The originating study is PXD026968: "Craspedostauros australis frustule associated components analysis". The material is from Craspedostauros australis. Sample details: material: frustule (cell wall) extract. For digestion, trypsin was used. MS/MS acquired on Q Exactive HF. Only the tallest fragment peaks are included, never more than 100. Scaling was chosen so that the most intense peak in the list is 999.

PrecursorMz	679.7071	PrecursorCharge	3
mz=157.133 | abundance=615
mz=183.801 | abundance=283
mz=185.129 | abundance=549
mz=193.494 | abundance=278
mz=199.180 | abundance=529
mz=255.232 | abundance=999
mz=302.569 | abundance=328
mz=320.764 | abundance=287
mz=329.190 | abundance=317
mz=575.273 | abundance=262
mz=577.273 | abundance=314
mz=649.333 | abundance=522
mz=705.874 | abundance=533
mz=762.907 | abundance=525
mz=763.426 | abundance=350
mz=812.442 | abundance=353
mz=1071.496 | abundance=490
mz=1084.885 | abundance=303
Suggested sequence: LAETVLLLLEEHVM(+15.99)TPGR
How sure: 90%
Elemental formula: C90H153N23O28S
Theoretical neutral mass: 2036.0976 Da
Error: +0.9 ppm
Explained intensity: 43%
Backbone bonds with an ion: 6 of 17
Stretches of unproven order: L1-A2, E3-L6, E10-V13, M14-T15, P16-R18
Annotation: y3 = 329.190 | y5 = 577.273 | y9 = 1071.496 | y11^2+ = 649.333 | y12^2+ = 705.874 | b2 = 185.129 | a2 = 157.133